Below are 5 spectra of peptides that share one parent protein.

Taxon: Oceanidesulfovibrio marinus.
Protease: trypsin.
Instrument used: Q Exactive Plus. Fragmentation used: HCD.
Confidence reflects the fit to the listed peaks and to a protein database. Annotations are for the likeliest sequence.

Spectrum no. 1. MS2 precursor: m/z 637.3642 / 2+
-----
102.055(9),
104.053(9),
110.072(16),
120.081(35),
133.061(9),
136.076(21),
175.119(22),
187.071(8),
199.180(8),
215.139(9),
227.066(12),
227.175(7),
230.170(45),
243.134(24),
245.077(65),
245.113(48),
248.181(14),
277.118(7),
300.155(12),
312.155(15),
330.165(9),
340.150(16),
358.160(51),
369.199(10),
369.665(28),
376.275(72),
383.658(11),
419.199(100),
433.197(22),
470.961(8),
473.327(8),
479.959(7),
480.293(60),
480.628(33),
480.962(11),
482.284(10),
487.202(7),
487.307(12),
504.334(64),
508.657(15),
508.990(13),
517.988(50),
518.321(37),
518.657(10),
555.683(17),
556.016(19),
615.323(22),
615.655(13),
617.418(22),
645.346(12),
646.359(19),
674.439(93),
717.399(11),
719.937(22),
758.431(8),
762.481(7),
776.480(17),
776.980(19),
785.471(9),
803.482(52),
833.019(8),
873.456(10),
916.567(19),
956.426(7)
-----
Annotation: 674.439 is y4 | 376.275 is y1 | 245.077 is b2 | 504.334 is y2 | 803.482 is y5 | 358.160 is b3 | 230.170 is cleaved tag | 617.418 is y3 | 916.567 is y6 | 340.150 is b3-H2O | 300.155 is int LEG | 487.307 is y2-NH3 | 227.066 is b2-H2O | 785.471 is y5-H2O | 102.055 is a1 | 330.165 is a3
Putative peptide: EDILEGLQK[TMT6plex] 99%

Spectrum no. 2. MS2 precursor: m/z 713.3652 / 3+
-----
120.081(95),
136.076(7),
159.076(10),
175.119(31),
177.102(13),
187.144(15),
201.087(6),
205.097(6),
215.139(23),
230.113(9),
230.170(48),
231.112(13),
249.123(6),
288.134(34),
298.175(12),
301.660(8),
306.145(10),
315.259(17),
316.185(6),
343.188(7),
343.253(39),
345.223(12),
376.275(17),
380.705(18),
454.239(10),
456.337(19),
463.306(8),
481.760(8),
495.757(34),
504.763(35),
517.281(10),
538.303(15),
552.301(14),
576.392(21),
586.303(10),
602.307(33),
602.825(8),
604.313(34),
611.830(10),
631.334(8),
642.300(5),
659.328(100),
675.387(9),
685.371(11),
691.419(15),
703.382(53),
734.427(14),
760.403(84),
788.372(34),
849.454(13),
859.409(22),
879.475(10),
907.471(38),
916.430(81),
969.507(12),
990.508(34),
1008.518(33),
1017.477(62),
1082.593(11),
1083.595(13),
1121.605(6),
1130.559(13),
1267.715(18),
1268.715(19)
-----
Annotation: 659.328 is y6 | 120.081 is imm. F | 760.403 is b6 | 916.430 is y9 | 1017.477 is y10 | 703.382 is b5 | 230.170 is cleaved tag | 907.471 is b7 | 990.508 is b8-H2O | 604.313 is b4 | 288.134 is int GFT-H2O | 788.372 is y7 | 602.307 is y5 | 1008.518 is b8 | 175.119 is y1 | 215.139 is int TL | 859.409 is y8 | 187.144 is int TL-CO | 231.112 is int FT-H2O | 177.102 is int GF-CO | 1130.559 is y11 | 345.223 is y3 | 298.175 is int TLT-H2O | 685.371 is b5-H2O | 159.076 is int TG | 879.475 is a7 | 586.303 is b4-H2O | 306.145 is int GFT | 517.281 is b3 | 230.113 is int TGA | 675.387 is a5 | 301.660 is y5++ | 316.185 is int TLT | 249.123 is int FT | 201.087 is int AE | 1121.605 is b9 | 205.097 is int GF | 642.300 is y6-NH3
Putative peptide: [TMT6plex]-ASESVGFTLTGAEGPC[Carbamidomethyl]GIR 99%

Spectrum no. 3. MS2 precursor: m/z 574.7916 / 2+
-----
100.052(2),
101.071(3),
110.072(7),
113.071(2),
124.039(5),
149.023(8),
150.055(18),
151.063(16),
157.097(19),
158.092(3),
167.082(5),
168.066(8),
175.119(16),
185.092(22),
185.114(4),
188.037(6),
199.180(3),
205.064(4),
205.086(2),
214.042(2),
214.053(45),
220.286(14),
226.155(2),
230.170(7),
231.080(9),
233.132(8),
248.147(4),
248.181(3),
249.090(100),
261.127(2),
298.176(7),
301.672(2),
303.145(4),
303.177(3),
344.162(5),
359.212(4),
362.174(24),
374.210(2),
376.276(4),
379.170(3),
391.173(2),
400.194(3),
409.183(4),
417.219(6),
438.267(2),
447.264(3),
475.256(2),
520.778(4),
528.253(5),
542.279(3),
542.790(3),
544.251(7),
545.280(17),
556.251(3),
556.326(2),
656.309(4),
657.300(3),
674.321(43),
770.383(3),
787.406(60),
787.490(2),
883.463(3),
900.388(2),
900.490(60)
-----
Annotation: 249.090 is b2 | 900.490 is y7 | 787.406 is y6 | 674.321 is y5 | 362.174 is b3 | 185.092 is b2-CH4SO | 545.280 is y4 | 175.119 is y1 | 231.080 is b2-H2O | 233.132 is int M[Oxidation]I-CO | 298.176 is b3-CH4SO | 417.219 is y3 | 344.162 is b3-H2O | 528.253 is y4-NH3 | 656.309 is y5-H2O | 303.177 is y2 | 400.194 is y3-NH3 | 101.071 is imm. Q | 770.383 is y6-NH3 | 883.463 is y7-NH3 | 447.264 is a4 | 158.092 is y1-NH3 | 657.300 is y5-NH3 | 542.790 is parent-CH4SO++ | 261.127 is int M[Oxidation]I | 475.256 is b4 | 374.210 is int M[Oxidation]II
Putative peptide: TM[Oxidation]IIEQNQR 99%

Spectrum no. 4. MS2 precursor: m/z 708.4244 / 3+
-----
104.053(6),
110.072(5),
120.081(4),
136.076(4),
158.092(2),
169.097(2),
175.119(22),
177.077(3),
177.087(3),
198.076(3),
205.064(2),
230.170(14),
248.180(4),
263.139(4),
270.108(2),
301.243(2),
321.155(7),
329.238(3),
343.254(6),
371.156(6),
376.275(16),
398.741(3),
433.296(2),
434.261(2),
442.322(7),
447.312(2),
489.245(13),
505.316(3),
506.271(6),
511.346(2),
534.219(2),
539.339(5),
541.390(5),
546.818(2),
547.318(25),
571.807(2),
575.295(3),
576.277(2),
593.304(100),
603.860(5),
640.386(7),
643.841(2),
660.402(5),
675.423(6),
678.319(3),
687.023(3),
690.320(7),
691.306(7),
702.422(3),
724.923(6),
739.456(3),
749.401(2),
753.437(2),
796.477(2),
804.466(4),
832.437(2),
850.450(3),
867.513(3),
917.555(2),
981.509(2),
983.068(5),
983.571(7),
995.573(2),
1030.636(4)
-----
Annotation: 547.318 is b5++ | 376.275 is y1 | 230.170 is cleaved tag | 724.923 is b8++ | 675.423 is y4 | 660.402 is b7++ | 603.860 is b6++ | 1030.636 is y7 | 136.076 is imm. Y | 804.466 is y5 | 505.316 is y2 | 329.238 is b1 | 702.422 is parent-H2O+++ | 753.437 is b9++ | 917.555 is y6 | 301.243 is a1
Putative peptide: [TMT6plex]-VYK[TMT6plex]EDILEGLQ[Deamidated]K[TMT6plex] 99%

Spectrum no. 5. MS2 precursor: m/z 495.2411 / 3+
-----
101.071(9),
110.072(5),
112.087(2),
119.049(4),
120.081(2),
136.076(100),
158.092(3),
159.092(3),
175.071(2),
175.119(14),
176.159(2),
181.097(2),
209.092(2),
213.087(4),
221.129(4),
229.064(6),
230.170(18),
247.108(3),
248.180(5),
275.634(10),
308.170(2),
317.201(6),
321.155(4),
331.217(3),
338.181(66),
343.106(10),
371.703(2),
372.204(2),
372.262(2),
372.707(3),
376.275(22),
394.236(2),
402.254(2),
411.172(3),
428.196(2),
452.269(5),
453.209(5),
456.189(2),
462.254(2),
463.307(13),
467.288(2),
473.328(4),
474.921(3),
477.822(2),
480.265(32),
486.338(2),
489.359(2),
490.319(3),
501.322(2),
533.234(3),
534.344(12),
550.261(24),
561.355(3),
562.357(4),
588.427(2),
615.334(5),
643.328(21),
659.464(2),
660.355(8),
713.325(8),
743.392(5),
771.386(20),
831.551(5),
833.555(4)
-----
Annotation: 136.076 is imm. Y | 338.181 is y2 | 480.265 is b2 | 550.261 is y4 | 643.328 is b3 | 771.386 is b4 | 230.170 is cleaved tag | 175.119 is y1 | 275.634 is y4++ | 101.071 is imm. Q | 713.325 is y5 | 317.201 is b1 | 615.334 is a3 | 743.392 is a4 | 453.209 is y3 | 452.269 is a2 | 213.087 is int PD | 321.155 is y2-NH3 | 533.234 is y4-NH3 | 158.092 is y1-NH3 | 462.254 is b2-H2O | 112.087 is imm. R-NH3
Putative peptide: [TMT6plex]-SYYQYPDYR 99%

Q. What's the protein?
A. Beta sliding clamp (DQK91_03980, A0A6P1ZNG6).

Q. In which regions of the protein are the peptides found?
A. VYKEDILEGLQK (5-16), EDILEGLQK (8-16), TMIIEQNQR (96-104), SYYQYPDYR (245-253), ASESVGFTLTGAEGPCGIR (343-361).

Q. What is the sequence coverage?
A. The coverage comes to 49 of 388 residues, or 13%.